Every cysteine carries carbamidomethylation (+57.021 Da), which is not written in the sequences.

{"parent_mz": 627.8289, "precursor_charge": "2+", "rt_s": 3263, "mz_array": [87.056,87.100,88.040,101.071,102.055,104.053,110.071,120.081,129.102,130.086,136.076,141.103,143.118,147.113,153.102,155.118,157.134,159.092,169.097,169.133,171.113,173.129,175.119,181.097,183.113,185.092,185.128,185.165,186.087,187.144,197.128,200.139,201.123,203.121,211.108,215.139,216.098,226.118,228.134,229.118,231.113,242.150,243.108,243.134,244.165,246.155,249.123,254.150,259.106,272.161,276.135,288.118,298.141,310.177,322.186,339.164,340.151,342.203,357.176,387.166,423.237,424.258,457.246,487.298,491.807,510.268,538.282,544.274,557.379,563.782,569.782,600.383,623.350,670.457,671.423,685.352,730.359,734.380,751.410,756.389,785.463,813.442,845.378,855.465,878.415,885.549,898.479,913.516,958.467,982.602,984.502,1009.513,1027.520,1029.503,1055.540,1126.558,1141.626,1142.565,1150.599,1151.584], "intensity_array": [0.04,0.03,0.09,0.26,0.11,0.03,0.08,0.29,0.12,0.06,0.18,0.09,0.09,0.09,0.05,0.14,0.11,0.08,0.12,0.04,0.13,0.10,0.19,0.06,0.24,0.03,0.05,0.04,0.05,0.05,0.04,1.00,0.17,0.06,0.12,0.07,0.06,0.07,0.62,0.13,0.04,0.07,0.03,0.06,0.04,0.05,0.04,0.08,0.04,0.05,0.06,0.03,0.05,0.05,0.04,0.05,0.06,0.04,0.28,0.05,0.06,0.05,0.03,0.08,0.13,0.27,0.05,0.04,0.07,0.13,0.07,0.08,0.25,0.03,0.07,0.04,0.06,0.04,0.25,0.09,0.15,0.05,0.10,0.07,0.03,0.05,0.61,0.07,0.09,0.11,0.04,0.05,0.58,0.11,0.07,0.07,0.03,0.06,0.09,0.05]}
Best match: NLEFQLSTFR [99%]
Modified residues: none
Chemical formula: C57H87N15O17
Precursor error: +2.2 ppm
Backbone bonds with an ion: 8 of 9
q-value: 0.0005
Protein match: Peroxisomal membrane protein 11B (PSYICH_LOCUS12432, A0A9P0D020)
Protein's organism: Psylliodes chrysocephalus
Observed mass: 1253.643 Da
Order not shown by the fragments: N1-L2
Matched peaks: a1 (87.056), immonium Q (101.071), immonium E (102.055), immonium F (120.081), int LS-28 (173.129), y1 (175.119), int LS-18 (183.113), a2 (200.139), int LS (201.123), b2-17 (211.108), int LE-28 (215.139), b2 (228.134), int TF-18 (231.113), int QL (242.150), int LE (243.134), int TF (249.123), int FQ (276.135), y2 (322.186), b3-18 (339.164), b3-17 (340.151), b3 (357.176), y3 (423.237), y4 (510.268), y5 (623.350), y6-17 (734.380), y6 (751.410), y7 (898.479), y8-18 (1009.513), y8 (1027.520)

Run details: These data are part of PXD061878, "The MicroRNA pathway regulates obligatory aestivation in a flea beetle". The material is from Psylliodes chrysocephalus. Digestion of the proteins employed trypsin. Fragmentation was carried out by HCD, with Q Exactive as the instrument.